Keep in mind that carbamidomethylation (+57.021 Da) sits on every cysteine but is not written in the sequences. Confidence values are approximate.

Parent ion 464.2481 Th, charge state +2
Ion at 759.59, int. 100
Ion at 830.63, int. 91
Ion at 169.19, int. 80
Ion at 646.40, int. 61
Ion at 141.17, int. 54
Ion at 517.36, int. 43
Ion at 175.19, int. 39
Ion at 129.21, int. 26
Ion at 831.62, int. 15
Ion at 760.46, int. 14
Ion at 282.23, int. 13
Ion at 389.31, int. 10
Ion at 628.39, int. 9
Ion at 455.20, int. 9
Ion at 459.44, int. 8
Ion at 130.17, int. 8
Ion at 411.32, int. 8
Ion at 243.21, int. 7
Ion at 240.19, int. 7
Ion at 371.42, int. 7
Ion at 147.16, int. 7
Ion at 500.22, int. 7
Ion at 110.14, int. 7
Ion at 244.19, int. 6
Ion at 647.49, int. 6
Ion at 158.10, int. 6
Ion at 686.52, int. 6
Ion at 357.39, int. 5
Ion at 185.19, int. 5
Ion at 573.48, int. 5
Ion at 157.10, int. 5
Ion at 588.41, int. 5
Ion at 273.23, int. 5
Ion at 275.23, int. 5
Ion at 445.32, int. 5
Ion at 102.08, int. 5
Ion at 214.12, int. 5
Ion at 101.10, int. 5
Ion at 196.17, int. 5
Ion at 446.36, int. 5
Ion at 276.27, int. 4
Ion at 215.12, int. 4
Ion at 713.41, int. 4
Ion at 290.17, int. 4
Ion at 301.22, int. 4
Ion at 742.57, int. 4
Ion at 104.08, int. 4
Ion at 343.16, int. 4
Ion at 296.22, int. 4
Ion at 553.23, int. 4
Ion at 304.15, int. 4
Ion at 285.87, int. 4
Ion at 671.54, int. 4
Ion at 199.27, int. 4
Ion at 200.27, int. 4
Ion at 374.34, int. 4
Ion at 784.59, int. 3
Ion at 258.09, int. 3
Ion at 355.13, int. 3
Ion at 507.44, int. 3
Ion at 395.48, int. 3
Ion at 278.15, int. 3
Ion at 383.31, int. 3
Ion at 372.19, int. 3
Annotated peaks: 175.19 = y1; 290.17 = y2; 389.31 = y3; 517.36 = y4; 646.40 = y5; 759.59 = y6; 830.63 = y7; 169.19 = b2; 282.23 = b3; 411.32 = b4; 273.23 = y2-NH3; 628.39 = y5-H2O; 141.17 = a2; 383.31 = a4; 455.20 = precursor-H2O^2; 647.49 = y5+i; 760.46 = y6+i; 831.62 = y7+i
Sequence: PALEQVDR (90%)
Calculated mass: 926.4821 Da
Precursor mass error: -0.5 ppm
Bond coverage: 7 of 7
Neutral mass: 926.482 Da
Residues the ladder does not order: none

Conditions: The proteins underwent trypsin digestion. The spectra were recorded with HCD fragmentation. Expect fragment mass errors of up to 0.5 m/z.